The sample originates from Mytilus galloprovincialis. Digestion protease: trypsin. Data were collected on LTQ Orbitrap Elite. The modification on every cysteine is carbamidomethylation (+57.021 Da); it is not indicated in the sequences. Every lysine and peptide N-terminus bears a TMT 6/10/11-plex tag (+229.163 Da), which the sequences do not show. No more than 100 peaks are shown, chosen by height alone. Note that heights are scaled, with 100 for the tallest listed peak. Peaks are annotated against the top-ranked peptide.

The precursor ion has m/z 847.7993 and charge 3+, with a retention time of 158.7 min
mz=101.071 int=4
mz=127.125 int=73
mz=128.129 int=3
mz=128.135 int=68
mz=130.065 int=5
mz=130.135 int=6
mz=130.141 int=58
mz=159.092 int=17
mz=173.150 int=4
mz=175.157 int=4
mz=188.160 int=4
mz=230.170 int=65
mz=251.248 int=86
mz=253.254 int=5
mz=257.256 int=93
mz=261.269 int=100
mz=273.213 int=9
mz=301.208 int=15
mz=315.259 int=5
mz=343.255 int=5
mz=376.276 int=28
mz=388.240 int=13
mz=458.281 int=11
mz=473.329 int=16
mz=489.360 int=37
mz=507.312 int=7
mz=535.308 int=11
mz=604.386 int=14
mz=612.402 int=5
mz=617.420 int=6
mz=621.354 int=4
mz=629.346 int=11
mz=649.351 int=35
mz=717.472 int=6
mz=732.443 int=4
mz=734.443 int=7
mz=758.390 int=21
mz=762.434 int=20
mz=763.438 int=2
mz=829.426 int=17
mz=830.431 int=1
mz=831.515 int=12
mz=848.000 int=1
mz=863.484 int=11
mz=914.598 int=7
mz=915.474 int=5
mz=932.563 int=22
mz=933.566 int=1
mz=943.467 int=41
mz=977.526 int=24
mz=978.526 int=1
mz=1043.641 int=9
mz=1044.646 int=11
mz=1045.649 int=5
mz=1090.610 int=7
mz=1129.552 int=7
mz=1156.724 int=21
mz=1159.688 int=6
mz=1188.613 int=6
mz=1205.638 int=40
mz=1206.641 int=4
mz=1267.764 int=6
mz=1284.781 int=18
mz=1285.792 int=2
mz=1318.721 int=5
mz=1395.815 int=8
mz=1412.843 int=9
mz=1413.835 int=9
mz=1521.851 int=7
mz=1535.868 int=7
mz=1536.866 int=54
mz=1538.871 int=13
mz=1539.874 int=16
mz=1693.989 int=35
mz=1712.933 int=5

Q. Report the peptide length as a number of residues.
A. Number of residues: 18.

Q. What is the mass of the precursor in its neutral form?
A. A neutral mass of 2540.376 Da follows from (m/z − 1.00728) × 3.

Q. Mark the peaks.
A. 376.276 is y1; 473.329 is y2; 914.598 is y6; 1043.641 is y7; 1156.724 is y8; 1284.781 is y9; 1412.843 is y10; 343.255 is b1; 458.281 is b2; 629.346 is b4; 758.390 is b5; 829.426 is b6; 943.467 is b7; 1129.552 is b8; 612.402 is y3-NH3; 1267.764 is y9-NH3; 1395.815 is y10-NH3; 315.259 is a1; 915.474 is a7; 101.071 is Imm-Q; 159.092 is Imm-W; 230.170 is cleaved tag; 127.125 is tag reporter; 128.129 is tag reporter; 128.135 is tag reporter; 130.135 is tag reporter; 130.141 is tag reporter; 830.431 is b6 M+1; 1044.646 is y7 M+1; 1045.649 is y7 M+2; 1285.792 is y9 M+1; 1413.835 is y10 M+1

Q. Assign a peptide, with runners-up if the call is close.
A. LDGNEANWQQLEATLRPK (confidence 99%)

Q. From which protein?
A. Methyltransferase (MGAL_10B032169, A0A8B6D8H7), residues 79 to 96.

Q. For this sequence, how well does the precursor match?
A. Referenced to the computed m/z of 847.7990, the error is +0.3 ppm.

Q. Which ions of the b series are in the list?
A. b1, b2, b4, b5, b6, b7 and b8.

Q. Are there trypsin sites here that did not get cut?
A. None present.